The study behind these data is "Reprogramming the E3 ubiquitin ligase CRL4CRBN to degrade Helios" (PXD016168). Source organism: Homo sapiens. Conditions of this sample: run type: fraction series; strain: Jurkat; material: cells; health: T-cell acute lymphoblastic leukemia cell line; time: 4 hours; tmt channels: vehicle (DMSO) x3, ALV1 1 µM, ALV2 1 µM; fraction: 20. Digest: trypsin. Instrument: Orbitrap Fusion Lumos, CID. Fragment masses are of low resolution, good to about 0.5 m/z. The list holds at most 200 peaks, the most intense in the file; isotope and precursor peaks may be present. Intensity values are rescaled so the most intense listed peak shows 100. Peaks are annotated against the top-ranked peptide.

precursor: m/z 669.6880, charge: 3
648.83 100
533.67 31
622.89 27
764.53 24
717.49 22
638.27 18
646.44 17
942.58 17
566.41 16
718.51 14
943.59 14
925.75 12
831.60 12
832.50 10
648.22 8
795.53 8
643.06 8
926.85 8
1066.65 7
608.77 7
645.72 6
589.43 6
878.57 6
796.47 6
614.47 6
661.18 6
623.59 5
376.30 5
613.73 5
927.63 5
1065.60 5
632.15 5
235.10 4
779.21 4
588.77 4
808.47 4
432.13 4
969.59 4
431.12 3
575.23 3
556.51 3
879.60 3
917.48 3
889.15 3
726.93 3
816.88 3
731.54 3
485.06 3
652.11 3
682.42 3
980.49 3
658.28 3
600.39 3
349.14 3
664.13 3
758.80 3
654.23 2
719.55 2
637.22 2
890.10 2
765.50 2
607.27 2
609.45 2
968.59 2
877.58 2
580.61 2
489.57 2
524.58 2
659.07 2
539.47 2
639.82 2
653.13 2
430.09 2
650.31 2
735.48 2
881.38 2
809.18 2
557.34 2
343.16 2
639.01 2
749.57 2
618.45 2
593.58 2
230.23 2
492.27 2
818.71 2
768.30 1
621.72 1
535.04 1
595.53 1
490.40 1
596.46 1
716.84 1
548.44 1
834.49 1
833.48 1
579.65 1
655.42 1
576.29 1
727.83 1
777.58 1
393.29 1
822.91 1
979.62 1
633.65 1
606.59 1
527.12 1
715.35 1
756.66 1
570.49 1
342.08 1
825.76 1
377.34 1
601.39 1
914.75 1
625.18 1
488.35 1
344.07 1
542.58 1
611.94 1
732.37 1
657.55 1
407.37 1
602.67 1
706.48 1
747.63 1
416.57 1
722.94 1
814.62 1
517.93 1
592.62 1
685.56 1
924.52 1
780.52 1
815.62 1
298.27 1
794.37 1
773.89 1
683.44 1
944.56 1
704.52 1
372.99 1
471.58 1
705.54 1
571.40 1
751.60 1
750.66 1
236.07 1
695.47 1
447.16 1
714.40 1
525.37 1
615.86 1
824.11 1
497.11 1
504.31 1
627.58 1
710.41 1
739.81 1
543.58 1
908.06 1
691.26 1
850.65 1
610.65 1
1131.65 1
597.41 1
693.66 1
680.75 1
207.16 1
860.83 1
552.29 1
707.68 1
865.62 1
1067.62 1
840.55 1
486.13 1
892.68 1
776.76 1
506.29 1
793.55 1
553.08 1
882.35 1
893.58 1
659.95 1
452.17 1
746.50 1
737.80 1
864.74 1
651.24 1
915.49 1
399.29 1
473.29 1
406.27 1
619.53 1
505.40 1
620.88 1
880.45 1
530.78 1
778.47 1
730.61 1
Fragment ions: y8++ at 485.06 | y9++ at 533.67 | b4+ at 682.42 | b4+ iso1 at 683.44 | y6+ at 717.49 | b5+ at 795.53 | y7+ at 831.60 | b6+ at 942.58 | y8+ at 968.59 | y9+ at 1065.60
Proposed peptide: (+229.16)-M(+15.99)FASLFPHNPQFIGR
Certainty: 0.99
Elemental formula: C91[13C]4H140N23[15N]O22S
Calculated monoisotopic mass: 2006.0399 Da
Precursor error: +1.1 ppm
Backbone bonds with an ion: 6 of 14
From protein: Ribosome production factor 1 (RPF1, Q9H9Y2)
Position in protein: 262-276
Protein's organism: Homo sapiens
Neutral mass: 2006.042 Da